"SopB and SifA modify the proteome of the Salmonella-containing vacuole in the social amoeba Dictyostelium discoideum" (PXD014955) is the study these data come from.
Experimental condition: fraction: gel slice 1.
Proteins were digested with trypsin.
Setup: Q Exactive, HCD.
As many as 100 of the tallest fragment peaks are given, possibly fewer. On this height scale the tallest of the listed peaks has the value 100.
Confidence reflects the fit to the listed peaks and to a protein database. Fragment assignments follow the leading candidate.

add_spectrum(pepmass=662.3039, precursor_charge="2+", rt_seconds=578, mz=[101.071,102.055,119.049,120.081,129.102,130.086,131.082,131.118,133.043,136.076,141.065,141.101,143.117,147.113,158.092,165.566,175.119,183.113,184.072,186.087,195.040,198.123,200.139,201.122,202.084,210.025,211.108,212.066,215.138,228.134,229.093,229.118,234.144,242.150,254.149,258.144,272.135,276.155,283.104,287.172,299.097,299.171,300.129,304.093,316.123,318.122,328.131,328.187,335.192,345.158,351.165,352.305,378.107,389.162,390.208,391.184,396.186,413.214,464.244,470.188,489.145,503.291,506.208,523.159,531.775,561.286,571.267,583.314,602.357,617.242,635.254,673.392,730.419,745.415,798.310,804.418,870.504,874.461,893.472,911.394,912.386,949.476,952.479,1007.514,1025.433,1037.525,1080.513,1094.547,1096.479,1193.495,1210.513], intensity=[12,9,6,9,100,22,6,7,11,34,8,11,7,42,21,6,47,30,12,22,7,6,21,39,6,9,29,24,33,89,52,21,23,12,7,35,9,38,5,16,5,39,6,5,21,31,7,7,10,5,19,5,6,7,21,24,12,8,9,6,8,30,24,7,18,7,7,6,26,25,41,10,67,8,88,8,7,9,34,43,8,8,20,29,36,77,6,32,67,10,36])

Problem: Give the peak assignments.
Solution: y_1 +K 147.113, y_2 +E 276.155, y_3 +D 391.184, y_4 +D 506.208, y_5 +E 635.254, y_6 +Y 798.310, y_7 +L 911.394, y_8 +N 1025.433, y_9 +A 1096.479, y_10 +N 1210.513, b_2 +IN 228.134, b_3 +A 299.171, b_4 +N 413.214, y_1-H2O 129.102, y_1-NH3 130.086, y_2-H2O 258.144, y_5-H2O 617.242, y_10-NH3 1193.495, b_2-NH3 211.108, b_4-NH3 396.186, a_2 200.139, int NAN 300.129, int EDDE 489.145, E immonium 102.055, Y immonium 136.076

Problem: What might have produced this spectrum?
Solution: INANLYEDDEK
Posterior probability: 99%
Runners-up: n/a

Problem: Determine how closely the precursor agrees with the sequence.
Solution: The error is -4.4 ppm, given a calculated m/z of 662.3068.

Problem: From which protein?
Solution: Lysosome membrane protein 2-B (lmpB, Q9BKJ9, Dictyostelium discoideum), residues 106 to 116.